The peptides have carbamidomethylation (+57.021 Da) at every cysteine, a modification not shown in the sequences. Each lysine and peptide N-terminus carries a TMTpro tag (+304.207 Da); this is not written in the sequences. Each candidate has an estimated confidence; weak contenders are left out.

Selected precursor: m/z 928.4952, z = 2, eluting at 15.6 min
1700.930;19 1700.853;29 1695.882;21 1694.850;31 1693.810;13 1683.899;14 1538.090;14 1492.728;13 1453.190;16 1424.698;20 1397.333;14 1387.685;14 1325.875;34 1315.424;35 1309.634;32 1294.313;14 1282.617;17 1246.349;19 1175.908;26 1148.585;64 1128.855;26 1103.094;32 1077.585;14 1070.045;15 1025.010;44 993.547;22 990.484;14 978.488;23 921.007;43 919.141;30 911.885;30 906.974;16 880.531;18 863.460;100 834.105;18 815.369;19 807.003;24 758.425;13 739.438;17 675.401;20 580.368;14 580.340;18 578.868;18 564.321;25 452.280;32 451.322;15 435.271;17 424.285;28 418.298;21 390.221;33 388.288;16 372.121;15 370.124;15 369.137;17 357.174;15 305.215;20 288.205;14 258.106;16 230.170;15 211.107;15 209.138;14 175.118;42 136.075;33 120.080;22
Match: FQQAVDAVEEFLR
Confidence: 99%
Theoretical neutral mass: 1854.9801 Da
Precursor error: -2.3 ppm
Matched intensity: 31%
Backbone bonds with an ion: 9 of 12
From protein: Cytokine-like nuclear factor N-PAC (GLYR1, Q49A26)
Protein's organism: Homo sapiens
Stretches of unproven order: A4-V5, A7-E9
Peak labels: 120.080 is immonium F, 175.118 is y(1), 288.205 is y(2), 305.215 is whole tag, 357.174 is internal AVDA, 424.285 is a(1), 435.271 is y(3), 452.280 is b(1), 564.321 is y(4), 580.340 is b(2), 863.460 is y(7), 978.488 is y(8), 993.547 is b(6), 1148.585 is y(10), 1387.685 is y(12)-NH3

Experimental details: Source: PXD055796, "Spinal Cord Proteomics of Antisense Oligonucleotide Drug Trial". The biological source of the sample is Homo sapiens. Sample conditions: run type: fraction series; material: spinal cord tissue; extract: high-pH reversed-phase peptide fraction; fraction: 86. Peptides were produced with trypsin as the protease. Data were collected with HCD fragmentation on Orbitrap Astral.